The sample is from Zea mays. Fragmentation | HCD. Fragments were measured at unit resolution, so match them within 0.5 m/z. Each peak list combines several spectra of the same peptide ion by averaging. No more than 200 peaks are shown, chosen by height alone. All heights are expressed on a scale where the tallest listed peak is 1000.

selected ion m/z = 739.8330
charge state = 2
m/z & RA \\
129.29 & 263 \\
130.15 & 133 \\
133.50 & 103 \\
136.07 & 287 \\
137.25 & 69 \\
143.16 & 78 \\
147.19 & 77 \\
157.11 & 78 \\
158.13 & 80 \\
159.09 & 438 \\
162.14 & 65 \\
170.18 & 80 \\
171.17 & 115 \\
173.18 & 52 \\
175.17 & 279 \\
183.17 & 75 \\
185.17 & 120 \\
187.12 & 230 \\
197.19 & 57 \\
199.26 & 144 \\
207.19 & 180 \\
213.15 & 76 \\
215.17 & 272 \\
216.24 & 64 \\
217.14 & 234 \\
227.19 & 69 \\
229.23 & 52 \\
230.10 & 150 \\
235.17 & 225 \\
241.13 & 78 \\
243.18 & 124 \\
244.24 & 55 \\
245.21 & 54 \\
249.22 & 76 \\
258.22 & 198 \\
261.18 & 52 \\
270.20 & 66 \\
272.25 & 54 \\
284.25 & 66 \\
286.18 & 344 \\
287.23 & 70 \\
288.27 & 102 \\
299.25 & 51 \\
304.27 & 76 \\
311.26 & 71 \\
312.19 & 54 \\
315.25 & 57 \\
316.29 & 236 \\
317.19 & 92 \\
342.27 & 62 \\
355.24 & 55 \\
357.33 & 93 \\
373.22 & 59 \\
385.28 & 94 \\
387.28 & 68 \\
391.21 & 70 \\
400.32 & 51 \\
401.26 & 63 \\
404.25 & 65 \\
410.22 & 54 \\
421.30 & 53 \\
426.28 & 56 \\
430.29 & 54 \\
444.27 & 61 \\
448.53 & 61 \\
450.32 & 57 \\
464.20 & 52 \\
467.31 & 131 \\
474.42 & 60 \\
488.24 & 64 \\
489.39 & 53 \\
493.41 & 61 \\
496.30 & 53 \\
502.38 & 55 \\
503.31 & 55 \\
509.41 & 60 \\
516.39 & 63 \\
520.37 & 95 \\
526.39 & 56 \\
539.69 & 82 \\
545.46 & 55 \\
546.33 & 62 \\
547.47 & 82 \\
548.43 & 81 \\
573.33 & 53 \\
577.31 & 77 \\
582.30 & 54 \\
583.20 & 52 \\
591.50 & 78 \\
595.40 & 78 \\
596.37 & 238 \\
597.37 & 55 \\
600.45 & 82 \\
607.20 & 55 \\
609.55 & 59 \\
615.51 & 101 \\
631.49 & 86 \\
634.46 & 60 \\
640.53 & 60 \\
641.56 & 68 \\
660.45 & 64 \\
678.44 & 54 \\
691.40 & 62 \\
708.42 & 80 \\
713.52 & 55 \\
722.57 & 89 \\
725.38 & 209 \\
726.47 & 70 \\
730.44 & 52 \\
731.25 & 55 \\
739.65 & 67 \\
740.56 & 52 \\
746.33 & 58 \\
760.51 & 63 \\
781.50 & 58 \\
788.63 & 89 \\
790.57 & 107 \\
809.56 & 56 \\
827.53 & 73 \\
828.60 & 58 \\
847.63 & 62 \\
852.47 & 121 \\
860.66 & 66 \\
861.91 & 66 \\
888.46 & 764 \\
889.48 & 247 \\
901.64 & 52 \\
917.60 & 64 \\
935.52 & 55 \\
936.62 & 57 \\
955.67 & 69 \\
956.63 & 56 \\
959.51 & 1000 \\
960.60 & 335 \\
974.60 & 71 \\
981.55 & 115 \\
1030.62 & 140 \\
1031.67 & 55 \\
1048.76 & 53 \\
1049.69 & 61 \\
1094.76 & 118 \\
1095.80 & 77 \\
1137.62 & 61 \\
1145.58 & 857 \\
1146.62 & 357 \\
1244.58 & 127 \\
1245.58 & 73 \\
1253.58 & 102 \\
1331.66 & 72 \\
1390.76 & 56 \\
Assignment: FSVWAYEEYER [very strong, 99%]
Elemental formula: C70H91N15O21
Explained intensity: 43%
Bond coverage: 10 of 10
Order not shown by the fragments: none
Assigned peaks: 136.07 -> immonium Y, 158.13 -> y1-NH3, 159.09 -> immonium W, 175.17 -> y1, 207.19 -> a2, 217.14 -> b2-H2O, 235.17 -> b2, 286.18 -> y2-H2O, 304.27 -> y2, 316.29 -> b3-H2O, 450.32 -> y3-NH3, 467.31 -> y3, 502.38 -> b4-H2O, 520.37 -> b4, 591.50 -> b5, 596.37 -> y4, 597.37 -> y4 13C, 725.38 -> y5, 888.46 -> y6, 889.48 -> y6 13C, 959.51 -> y7, 960.60 -> y7 13C, 1145.58 -> y8, 1146.62 -> y8 13C, 1244.58 -> y9, 1245.58 -> y9 13C, 1331.66 -> y10